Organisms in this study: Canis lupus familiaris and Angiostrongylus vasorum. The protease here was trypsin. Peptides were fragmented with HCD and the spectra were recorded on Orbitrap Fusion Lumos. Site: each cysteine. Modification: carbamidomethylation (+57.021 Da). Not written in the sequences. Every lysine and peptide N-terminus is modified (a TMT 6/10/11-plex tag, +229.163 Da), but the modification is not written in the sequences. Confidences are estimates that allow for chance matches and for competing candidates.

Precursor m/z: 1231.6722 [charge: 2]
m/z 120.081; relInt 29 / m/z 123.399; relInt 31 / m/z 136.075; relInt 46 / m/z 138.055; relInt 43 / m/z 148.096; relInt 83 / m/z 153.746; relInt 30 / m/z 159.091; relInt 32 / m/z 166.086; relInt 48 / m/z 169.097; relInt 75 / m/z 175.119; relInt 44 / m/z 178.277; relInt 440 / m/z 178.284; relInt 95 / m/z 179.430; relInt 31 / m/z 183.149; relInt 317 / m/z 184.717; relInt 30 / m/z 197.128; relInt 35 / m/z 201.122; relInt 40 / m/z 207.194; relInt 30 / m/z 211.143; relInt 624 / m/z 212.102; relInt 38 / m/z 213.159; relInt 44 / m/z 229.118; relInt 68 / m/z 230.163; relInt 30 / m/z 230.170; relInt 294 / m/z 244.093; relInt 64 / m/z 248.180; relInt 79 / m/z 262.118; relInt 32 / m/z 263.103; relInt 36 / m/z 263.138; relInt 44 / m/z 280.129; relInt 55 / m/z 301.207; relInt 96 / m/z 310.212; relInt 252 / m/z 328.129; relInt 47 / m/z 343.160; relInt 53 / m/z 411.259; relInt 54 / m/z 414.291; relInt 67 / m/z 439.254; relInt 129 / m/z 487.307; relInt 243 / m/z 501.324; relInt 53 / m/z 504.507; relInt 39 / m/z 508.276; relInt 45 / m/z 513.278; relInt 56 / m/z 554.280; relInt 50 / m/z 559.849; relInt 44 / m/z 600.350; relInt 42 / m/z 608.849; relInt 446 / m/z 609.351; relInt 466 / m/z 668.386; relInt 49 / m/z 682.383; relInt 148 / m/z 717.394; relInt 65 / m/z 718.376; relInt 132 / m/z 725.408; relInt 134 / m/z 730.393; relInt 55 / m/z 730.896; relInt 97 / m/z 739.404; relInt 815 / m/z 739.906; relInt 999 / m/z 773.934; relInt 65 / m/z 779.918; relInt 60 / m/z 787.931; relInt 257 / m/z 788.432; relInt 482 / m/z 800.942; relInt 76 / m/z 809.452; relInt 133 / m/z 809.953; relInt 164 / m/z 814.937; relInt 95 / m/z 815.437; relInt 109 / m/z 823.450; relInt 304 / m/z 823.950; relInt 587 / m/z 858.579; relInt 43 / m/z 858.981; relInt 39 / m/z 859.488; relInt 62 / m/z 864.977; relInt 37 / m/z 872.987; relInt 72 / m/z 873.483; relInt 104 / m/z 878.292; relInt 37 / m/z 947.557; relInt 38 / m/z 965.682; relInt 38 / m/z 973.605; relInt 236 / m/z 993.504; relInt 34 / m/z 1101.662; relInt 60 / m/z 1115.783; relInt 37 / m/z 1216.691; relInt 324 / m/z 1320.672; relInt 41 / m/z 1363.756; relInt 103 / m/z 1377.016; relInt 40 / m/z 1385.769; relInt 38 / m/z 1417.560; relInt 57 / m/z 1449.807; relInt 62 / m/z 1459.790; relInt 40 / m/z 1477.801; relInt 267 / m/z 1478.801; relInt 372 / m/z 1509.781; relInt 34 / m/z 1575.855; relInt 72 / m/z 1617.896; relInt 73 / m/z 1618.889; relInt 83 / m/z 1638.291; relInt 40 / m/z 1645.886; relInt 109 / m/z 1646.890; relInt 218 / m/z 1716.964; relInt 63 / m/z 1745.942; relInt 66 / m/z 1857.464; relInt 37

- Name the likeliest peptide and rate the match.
  ALSKDQDFNPAVPLVENF (99%)

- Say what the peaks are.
  166.086 -> y1+; 280.129 -> y2+; 718.376 -> y6+; 301.207 -> b1+; 414.291 -> b2+; 501.324 -> b3+; 858.579 -> b4+; 973.605 -> b5+; 1101.662 -> b6+; 1216.691 -> b7+; 1363.756 -> b8+; 1477.801 -> b9+; 739.404 -> b9++; 787.931 -> b10++; 1645.886 -> b11+; 823.450 -> b11++; 872.987 -> b12++; 262.118 -> y2-H2O+; 263.103 -> y2-NH3+; 1459.790 -> b9-H2O+; 730.393 -> b9-H2O++; 730.896 -> b9-NH3++; 814.937 -> b11-NH3++; 1449.807 -> a9+; 1617.896 -> a11+; 310.212 -> internal VPL; 343.160 -> internal VEN; 439.254 -> internal PLVE; 120.081 -> imm. F; 230.170 -> whole tag; 739.906 -> b9++ M+1; 788.432 -> b10++ M+1; 815.437 -> b11-NH3++ M+1; 823.950 -> b11++ M+1; 873.483 -> b12++ M+1; 1478.801 -> b9+ M+1; 1618.889 -> a11+ M+1

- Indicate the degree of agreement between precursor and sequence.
  Taking 1231.6702 as the calculated m/z, the error equals +1.6 ppm.